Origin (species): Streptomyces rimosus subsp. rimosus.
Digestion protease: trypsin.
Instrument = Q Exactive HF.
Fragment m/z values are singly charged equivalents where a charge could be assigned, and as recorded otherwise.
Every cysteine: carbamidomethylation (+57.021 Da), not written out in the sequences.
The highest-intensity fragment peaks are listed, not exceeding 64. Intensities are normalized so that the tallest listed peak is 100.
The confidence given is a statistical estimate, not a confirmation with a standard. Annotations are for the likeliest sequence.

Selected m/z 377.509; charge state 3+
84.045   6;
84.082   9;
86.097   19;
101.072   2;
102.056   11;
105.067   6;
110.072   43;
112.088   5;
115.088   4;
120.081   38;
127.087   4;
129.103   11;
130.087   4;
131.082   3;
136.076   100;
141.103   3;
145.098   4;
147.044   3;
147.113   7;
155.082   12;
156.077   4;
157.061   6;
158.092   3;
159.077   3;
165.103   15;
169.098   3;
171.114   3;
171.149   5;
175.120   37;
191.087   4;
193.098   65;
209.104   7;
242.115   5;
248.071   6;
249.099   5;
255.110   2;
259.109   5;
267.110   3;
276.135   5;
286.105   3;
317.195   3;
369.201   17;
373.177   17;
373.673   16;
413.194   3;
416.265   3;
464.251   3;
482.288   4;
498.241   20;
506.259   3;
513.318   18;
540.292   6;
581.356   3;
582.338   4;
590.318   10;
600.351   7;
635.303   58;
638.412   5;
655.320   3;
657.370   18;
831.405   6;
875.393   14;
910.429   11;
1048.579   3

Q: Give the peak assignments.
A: 84.045: imm E-H2O | 101.072: imm Q | 102.056: imm E | 110.072: imm H | 112.088: imm R-NH3 | 120.081: imm F | 136.076: imm Y | 158.092: y1-NH3 | 175.120: y1 | 193.098: a2 | 249.099: int HE-H2O | 267.110: int HE | 276.135: int FQ | 369.201: y3 | 373.177: y6-H2O++ | 373.673: y6-NH3++ | 413.194: int FQH | 498.241: y4 | 635.303: y5 | 910.429: y7

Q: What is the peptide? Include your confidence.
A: GYFQHEGHR
Certainty: 0.99

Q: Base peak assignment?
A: m/z 136.076 is due to imm Y, that is, the immonium ion of tyrosine.